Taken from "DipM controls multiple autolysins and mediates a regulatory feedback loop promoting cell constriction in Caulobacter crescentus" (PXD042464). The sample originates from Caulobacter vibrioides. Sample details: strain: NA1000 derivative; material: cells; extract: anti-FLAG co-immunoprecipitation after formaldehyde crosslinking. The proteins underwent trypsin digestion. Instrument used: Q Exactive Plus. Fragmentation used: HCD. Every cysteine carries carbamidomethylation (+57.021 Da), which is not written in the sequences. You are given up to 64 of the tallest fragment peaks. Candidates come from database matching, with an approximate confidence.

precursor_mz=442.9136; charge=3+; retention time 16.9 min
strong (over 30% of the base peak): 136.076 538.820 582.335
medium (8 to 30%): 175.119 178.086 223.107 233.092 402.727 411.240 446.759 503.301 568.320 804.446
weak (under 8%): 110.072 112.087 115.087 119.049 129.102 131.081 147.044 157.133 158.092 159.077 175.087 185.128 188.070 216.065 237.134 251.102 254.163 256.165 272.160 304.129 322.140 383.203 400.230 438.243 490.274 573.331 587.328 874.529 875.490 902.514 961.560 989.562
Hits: {"YSALAPRPAPGAR": "99%"}
Chemical formula: C59H95N19O16
Theoretical neutral mass: 1325.7204 Da
Precursor mass error: -1.1 ppm
Bond coverage: 8 of 12
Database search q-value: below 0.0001
Source protein: Translation initiation factor IF-2 (infB, Q9AC25)
Position in protein: 296-308
Taxon: Caulobacter vibrioides
Neutral mass: 1325.719 Da
Fragment annotation:
Imm-R-NH3	112.087
int SA-CO	131.081
Imm-Y	136.076
int AL-CO	157.133
y1-NH3	158.092
int SA	159.077
y1	175.119
int AL	185.128
a2	223.107
b2-H2O	233.092
b2	251.102
int PR	254.163
int ALA	256.165
int SAL	272.160
b3-H2O	304.129
b3	322.140
y4-NH3	383.203
y4	400.230
y8-NH3 2+	402.727
y8 2+	411.240
y9-NH3 2+	438.243
y9 2+	446.759
y10 2+	503.301
y11 2+	538.820
y6	568.320
y12-H2O 2+	573.331
y12 2+	582.335
y8-NH3	804.446
y9-NH3	875.490